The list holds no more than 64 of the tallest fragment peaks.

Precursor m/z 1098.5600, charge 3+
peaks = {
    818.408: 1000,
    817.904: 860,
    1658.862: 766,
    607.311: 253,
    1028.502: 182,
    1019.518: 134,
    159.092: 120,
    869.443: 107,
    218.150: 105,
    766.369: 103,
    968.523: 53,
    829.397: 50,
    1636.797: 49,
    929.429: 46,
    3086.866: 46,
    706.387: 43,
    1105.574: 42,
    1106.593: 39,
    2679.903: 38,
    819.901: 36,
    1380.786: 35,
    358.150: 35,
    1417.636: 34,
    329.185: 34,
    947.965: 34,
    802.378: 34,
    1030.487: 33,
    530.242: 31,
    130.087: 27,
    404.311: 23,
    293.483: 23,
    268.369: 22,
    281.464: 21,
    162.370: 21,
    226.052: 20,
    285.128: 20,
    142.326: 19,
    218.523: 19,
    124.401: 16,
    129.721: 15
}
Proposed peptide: TKHGGRVRTFPHERGNWATHVYVPYEAK - 0.90
Mods: none
Theoretical neutral mass: 3292.6755 Da
Protein match: U6 snRNA phosphodiesterase 1 (USB1, Q9BQ65)
Organism: Homo sapiens
Residues the ladder does not order: T1-R14, G15-T19, H20-V21, P24-E26, A27-K28
Assignments:
  130.087 y1-NH3
  159.092 Imm-W
  218.150 y2
  329.185 y3-H2O
  358.150 int GNW
  607.311 y5
  706.387 y6
  817.904 y14++
  818.408 y14++ M+1
  869.443 y7
  1105.574 y9

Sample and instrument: Source organism: Homo sapiens. Dissociation method: HCD.